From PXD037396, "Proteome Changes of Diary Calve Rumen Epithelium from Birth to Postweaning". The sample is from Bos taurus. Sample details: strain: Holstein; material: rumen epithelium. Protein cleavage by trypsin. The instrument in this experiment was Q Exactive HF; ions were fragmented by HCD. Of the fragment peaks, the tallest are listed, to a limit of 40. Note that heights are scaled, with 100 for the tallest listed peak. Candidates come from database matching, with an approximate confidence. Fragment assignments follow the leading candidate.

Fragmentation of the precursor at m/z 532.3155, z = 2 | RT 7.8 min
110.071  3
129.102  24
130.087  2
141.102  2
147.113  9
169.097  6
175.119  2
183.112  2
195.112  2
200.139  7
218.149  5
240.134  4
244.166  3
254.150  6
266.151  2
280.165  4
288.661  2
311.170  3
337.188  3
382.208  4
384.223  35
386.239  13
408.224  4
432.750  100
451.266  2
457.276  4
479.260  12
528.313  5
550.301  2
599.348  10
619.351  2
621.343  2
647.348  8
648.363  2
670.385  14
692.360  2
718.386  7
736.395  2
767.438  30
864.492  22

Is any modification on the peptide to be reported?
No modifications to list.

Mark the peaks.
147.11 (y1 +K), 218.15 (y2 +A), 386.24 (y4 +PA), 457.28 (y5 +A), 528.31 (y6 +A), 599.35 (y7 +A), 670.39 (y8 +A), 767.44 (y9 +P), 384.22 (y9²⁺), 864.49 (y10 +P), 432.75 (y10²⁺), 200.14 (b2 +AK), 129.10 (y1-H2O), 130.09 (y1-NH3), 183.11 (b2-NH3), 280.17 (b3-NH3), 141.10 (int(PA-CO)), 169.10 (int(PA)), 195.11 (int(PP)), 240.13 (int(PAA)), 266.15 (int(PPA)), 311.17 (int(PAAA)), 337.19 (int(PPAA)), 382.21 (int(PAAAA)), 408.22 (int(PPAAA)), 479.26 (int(PPAAAA))

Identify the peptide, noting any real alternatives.
AKPPAAAAPAAK - 99%

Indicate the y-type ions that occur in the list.
y1, y2, y4, y5, y6, y7, y8, y9 and y10.

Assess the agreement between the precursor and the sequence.
The error is -2.0 ppm, given a calculated m/z of 532.3166.

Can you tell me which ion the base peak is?
The identity of the m/z 432.750 peak is y10²⁺: the last 10 residues (PPAAAAPAAK), charge 2+.

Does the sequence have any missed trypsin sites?
Missed cleavages: none.